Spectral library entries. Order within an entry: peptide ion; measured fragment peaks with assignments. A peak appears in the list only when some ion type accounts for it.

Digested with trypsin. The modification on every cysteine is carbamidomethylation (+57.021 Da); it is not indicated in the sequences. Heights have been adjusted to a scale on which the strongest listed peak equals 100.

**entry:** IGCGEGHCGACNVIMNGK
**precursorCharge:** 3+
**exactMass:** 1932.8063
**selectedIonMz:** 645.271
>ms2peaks
* 301.143 -> 1 <y3-NH3>
* 449.210 -> 5 <y4>
* 500.184 -> 3 <b10++>
* 500.684 -> 3 <b10++ isotope>
* 562.306 -> 4 <y5>
* 612.266 -> 1 <y11++>
* 628.719 -> 2 <b12-NH3++>
* 661.366 -> 3 <y6>
* 686.754 -> 3 <b13++>
* 709.303 -> 8 <y13++>
* 734.787 -> 1 <b14-NH3++>
* 773.844 -> 2 <y14++>
* 775.411 -> 10 <y7>
* 793.327 -> 1 <y15-H2O++>
* 894.359 -> 2 <b17++>
* 935.444 -> 2 <y8>
* 999.377 -> 2 <b10>
* 1063.505 -> 1 <y10>
* 1273.440 -> 10 <b12>
* 1485.589 -> 3 <b14>
* 1603.670 -> 31 <y15>
* 1746.674 -> 7 <y16-NH3>
* 1763.699 -> 13 <y16>
* 1820.716 -> 61 <y17>
* 1933.796 -> 100 <precursor>
END
Confidence: 0.99

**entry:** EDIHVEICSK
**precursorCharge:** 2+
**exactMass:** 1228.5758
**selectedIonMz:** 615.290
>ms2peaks
* 394.172 -> 5 <y3>
* 477.210 -> 1 <b4-H2O>
* 495.214 -> 2 <b4>
* 507.252 -> 6 <y4>
* 594.282 -> 3 <b5>
* 636.298 -> 12 <y5>
* 705.314 -> 3 <b6-H2O>
* 723.328 -> 7 <b6>
* 735.367 -> 10 <y6>
* 818.391 -> 1 <b7-H2O>
* 836.412 -> 3 <b7>
* 872.420 -> 19 <y7>
* 985.505 -> 6 <y8>
* 1083.477 -> 1 <b9>
* 1100.529 -> 5 <y9>
* 1229.572 -> 100 <precursor>
END
Confidence: 0.99

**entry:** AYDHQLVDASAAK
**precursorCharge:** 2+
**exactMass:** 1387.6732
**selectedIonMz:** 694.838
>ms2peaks
* 487.187 -> 1 <b4>
* 507.239 -> 1 <b9++>
* 520.276 -> 3 <y10++>
* 541.739 -> 1 <b10-H2O++>
* 562.278 -> 3 <y6>
* 568.782 -> 2 <y11-H2O++>
* 577.789 -> 5 <y11++>
* 615.245 -> 3 <b5>
* 659.321 -> 2 <y12++>
* 659.824 -> 2 <y12++ isotope>
* 661.348 -> 5 <y7>
* 685.835 -> 2 <precursor-H2O++>
* 728.326 -> 2 <b6>
* 774.431 -> 7 <y8>
* 902.498 -> 2 <y9>
* 1153.517 -> 2 <b11-H2O>
* 1154.571 -> 9 <y11>
* 1388.670 -> 100 <precursor>
END
Confidence: 0.99

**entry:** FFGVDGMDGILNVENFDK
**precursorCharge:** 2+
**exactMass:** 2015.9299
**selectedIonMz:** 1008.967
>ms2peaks
* 267.143 -> 3 <a2>
* 295.143 -> 2 <b2>
* 327.199 -> 1 <int. LNV>
* 352.160 -> 4 <b3>
* 409.201 -> 2 <y3>
* 419.186 -> 1 <int. FGVD>
* 423.234 -> 9 <a4>
* 451.230 -> 2 <b4>
* 523.247 -> 2 <y4>
* 566.253 -> 7 <b5>
* 652.293 -> 6 <y5>
* 736.306 -> 1 <b7-H2O>
* 751.360 -> 3 <y6>
* 754.315 -> 1 <b7>
* 865.397 -> 3 <y7>
* 935.423 -> 1 <y17++>
* 978.485 -> 5 <y8>
* 1263.618 -> 2 <y11>
* 1722.799 -> 4 <y16>
* 2016.931 -> 100 <precursor>
END
Confidence: 0.99

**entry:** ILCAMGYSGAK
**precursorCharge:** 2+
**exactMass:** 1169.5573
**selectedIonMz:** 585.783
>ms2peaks
* 232.072 -> 6 <int. CA>
* 274.122 -> 9 <int. LC>
* 275.170 -> 4 <y3>
* 362.198 -> 17 <y4>
* 365.142 -> 4 <int. GYSG>
* 387.203 -> 11 <b3>
* 458.233 -> 7 <b4>
* 463.687 -> 4 <y9-H2O++>
* 476.195 -> 5 <int. LCAM>
* 529.238 -> 42 <y10++>
* 582.284 -> 56 <y6>
* 589.278 -> 7 <b5>
* 695.312 -> 4 <y7-H2O>
* 713.323 -> 80 <y7>
* 784.361 -> 75 <y8>
* 944.393 -> 100 <y9>
* 1057.471 -> 13 <y10>
END
Confidence: 0.99

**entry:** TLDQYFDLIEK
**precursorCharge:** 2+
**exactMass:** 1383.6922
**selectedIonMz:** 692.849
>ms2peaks
* 215.137 -> 9 <b2>
* 258.140 -> 12 <y2-H2O>
* 276.150 -> 7 <y2>
* 330.159 -> 29 <b3>
* 373.703 -> 6 <y6-H2O++>
* 389.233 -> 6 <y3>
* 441.190 -> 9 <b4-NH3>
* 458.221 -> 42 <b4>
* 502.318 -> 29 <y4>
* 519.265 -> 14 <y8-H2O++>
* 528.270 -> 25 <y8++>
* 585.791 -> 18 <y9++>
* 593.287 -> 31 <a5>
* 617.347 -> 33 <y5>
* 621.288 -> 8 <b5>
* 633.825 -> 5 <y10-NH3++>
* 750.344 -> 9 <b6-H2O>
* 764.415 -> 100 <y6>
* 927.479 -> 72 <y7>
* 1055.544 -> 8 <y8>
* 1153.534 -> 30 <y9-NH3>
* 1170.561 -> 47 <y9>
* 1384.690 -> 83 <precursor>
END
Confidence: 0.99